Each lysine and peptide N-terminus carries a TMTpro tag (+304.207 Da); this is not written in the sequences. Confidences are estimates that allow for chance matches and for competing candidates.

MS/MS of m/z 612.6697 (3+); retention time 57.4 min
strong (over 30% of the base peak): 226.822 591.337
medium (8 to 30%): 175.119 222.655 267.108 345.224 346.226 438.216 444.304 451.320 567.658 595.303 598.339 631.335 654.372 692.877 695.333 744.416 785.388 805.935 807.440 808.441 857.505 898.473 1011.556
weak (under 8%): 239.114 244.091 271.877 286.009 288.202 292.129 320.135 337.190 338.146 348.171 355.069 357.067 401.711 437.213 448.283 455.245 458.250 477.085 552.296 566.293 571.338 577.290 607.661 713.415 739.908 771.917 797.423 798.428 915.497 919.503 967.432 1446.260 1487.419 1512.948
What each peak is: 175.119 = y1 +R, 288.202 = y2 +L, 444.304 = y3 +R, 222.655 = y3++, 337.190 = y5++ +ND, 401.711 = y6++ +E, 915.497 = y7 +I, 458.250 = y7++, 571.338 = y9++ +LL, 692.877 = y11++ +NE, 566.293 = b2 +M(ox)N, 695.333 = b3 +E, 785.388 = y6-NH3, 898.473 = y7-NH3, 1011.556 = y8-NH3, 631.335 = b3-CH4SO, 744.416 = b4-CH4SO, 857.505 = b5-CH4SO, 591.337 = p-CH4SO+++
Proposed peptide: M(ox)NELLIENDRLR
ID confidence: 0.65
Other candidates: M(ox)NELLLENDRLR (prob. 0.35)
These differ only by I and L, which have the same mass.
Observed mass: 1834.987 Da

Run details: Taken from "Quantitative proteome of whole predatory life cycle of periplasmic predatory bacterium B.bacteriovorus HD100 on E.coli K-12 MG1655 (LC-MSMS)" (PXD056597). The sample is from Bdellovibrio bacteriovorus HD100. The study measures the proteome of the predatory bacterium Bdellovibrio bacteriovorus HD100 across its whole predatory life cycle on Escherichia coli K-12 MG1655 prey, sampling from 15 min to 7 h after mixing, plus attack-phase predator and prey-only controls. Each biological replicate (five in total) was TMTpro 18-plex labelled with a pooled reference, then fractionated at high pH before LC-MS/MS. Sample conditions: strain: HD100 and K-12 MG1655; material: cell pellet; genotype: wild type; medium: Ca/HEPES buffer. The proteins had been digested by trypsin. Acquisition instrument: Orbitrap Fusion Lumos.